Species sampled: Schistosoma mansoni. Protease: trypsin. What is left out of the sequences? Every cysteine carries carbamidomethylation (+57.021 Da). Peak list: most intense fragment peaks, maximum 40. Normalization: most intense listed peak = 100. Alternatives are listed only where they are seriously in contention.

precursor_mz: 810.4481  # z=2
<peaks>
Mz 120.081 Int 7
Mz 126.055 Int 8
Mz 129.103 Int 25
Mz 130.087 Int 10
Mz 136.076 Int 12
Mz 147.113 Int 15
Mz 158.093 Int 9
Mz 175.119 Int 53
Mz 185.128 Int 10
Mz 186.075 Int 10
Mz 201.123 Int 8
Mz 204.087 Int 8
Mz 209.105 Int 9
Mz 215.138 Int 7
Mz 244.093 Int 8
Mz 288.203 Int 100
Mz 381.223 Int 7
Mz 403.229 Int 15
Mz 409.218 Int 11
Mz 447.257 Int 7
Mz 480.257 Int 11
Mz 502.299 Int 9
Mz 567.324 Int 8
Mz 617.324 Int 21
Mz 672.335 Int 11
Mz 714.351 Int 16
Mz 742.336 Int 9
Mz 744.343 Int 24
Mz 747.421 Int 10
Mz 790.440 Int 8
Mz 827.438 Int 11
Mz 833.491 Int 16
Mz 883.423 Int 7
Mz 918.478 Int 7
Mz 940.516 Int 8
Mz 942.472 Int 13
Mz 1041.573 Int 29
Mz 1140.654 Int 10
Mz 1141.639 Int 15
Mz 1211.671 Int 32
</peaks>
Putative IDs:
  ASIHAVTLIHSTVDR, probability 99%
Chemical formula: C70H118N22O22
Theoretical neutral mass: 1618.8791 Da
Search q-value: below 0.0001
Observed mass: 1618.882 Da
Peak assignments:
175.119: y(1)
1211.671: y(11)
1041.573: y(9)
714.351: y(6)
409.218: b(4)
480.257: b(5)
827.438: y(7)
158.093: y(1)-17
940.516: y(8)
381.223: a(4)